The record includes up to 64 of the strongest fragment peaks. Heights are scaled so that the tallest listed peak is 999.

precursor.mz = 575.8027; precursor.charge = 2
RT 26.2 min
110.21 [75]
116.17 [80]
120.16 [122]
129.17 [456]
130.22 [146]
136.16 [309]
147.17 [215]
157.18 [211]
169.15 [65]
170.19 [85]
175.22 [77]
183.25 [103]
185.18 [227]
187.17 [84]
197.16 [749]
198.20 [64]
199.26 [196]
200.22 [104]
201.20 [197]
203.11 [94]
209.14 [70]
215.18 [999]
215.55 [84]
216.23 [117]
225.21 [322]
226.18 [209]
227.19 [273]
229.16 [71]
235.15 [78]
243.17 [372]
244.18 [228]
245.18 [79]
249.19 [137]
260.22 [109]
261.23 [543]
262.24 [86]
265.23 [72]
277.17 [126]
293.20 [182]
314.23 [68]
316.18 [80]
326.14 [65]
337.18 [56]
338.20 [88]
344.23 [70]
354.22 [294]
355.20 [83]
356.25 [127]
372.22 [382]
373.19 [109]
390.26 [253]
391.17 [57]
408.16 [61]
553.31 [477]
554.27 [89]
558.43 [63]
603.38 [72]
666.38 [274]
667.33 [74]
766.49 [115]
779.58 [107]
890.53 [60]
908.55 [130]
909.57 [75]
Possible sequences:
  EIELLYENK (0.99)
Formula: C52H83N11O18
Calculated mass: 1149.5918 Da
Error: -0.8 ppm
Matched intensity: 51%
Protein: Lamin-C isoform X1 (LOC413222, A0A7M7IPV2)
Protein's organism: Apis mellifera
Observed mass: 1149.591 Da
Specificity: one end was not made by the enzyme
Residues whose order the peaks leave open: E1-I2
Peak identities:
ion	m/z
y1-H2O	129.17
imm. Y	136.16
y1	147.17
a2	215.18
b2-H2O	225.21
b2	243.17
y2	261.23
y4++	277.17
a3	344.23
b3-H2O	354.22
b3-H2O iso1	355.20
b3	372.22
y3	390.26
y3 iso1	391.17
y4	553.31
y4 iso1	554.27
y5	666.38
y5 iso1	667.33
y6	779.58
y7	908.55
y7 iso1	909.57

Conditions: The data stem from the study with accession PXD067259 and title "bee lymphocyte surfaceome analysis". The sample was sourced from Apis mellifera. The sample: material: hemocytes; extract: cell-surface tryptic shaving peptides. The sample was digested using trypsin. Instrument = Orbitrap Exploris 240; fragmentation = HCD. Fragment tolerance: 0.5 m/z.